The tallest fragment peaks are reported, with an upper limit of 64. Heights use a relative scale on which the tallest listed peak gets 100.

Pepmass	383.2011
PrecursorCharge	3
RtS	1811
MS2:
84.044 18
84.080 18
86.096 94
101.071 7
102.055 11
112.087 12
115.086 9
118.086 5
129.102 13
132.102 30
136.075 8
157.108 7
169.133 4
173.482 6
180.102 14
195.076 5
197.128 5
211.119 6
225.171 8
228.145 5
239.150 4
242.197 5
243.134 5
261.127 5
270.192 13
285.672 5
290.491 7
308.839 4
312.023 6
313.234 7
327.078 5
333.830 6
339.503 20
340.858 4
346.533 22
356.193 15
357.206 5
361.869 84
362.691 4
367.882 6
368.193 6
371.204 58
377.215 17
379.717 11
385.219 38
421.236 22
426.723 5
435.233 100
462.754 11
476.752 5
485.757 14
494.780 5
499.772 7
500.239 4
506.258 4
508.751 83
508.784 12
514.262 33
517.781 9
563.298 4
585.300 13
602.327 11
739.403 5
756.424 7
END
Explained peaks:
  132.10 y1 +L
  563.30 y4 +RQM[+15.9949]
  270.19 b2 +RL
  385.22 b3 +D
  514.26 b4 +E
  585.30 b5 +A
  371.20 b6++ +R
  435.23 b7++ +Q
  508.75 b8++ +M[+15.9949]
  261.13 y2-H2O
  368.19 b3-NH3
  362.69 b6-NH3++
  426.72 b7-NH3++
  500.24 b8-NH3++
  242.20 a2
  361.87 precursor-CH4SO+++
  228.15 int AR
  84.04 immonium E-H2O
  86.10 immonium L/I
  101.07 immonium Q
  102.06 immonium E
  112.09 immonium R-NH3
Best hit: RLDEARQM[+15.9949]L (confident)
PTMs: oxidation on M8 | Chemical formula: C46H82N16O16S | Monoisotopic mass: 1146.5815 Da | Precursor mass error: -0.1 ppm | Intensity explained: 63% | Bond coverage: 7 of 8 | Species: Homo sapiens

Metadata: Origin (species): Homo sapiens. The peptides under study were measured in the absence of a protease digestion step. Recorded with HCD fragmentation (instrument: Orbitrap Fusion).